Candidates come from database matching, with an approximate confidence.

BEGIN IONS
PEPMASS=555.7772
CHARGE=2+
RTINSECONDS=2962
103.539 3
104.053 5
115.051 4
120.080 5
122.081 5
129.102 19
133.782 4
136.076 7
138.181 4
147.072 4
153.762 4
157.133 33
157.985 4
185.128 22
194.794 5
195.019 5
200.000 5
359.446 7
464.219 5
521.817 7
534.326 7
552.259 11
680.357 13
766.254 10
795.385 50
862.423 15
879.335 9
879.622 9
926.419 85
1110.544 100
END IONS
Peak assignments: 104.053: immonium M; 157.133: a2; 185.128: b2; 552.259: y4; 680.357: y5; 795.385: y6; 862.423: b7; 926.419: y7; 1110.544: p
Sequence: AIMDKM[Oxidation]RVM
Match probability: 0.95
PTMs: oxidation on M6; Formula: C45H83N13O13S3; Calculated monoisotopic mass: 1109.5395 Da; Precursor mass error: +0.3 ppm; Matched intensity: 71%; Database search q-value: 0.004; Protein match: Heterogeneous nuclear ribonucleoprotein U-like protein 1 (HNRNPUL1, Q9BUJ2); Residues: 457-465; Protein's organism: Homo sapiens; Residues the ladder does not order: A1-I2, M6-R7, V8-M9

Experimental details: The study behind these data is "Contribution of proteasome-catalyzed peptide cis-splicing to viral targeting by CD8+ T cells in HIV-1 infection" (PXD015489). Sample species: Homo sapiens. The study asks whether proteasome-catalyzed peptide cis-splicing generates HLA class I-bound HIV-1 epitopes on infected cells. HLA-I peptides were immunoprecipitated from HIV-1-infected and uninfected human cell lines (C8166 T cells and CD4.221 single HLA allele transfectants) and sequenced de novo by LC-MS/MS to find spliced viral peptides. Protease treatment was omitted before the peptides were measured. The spectra were recorded on Orbitrap Fusion Lumos.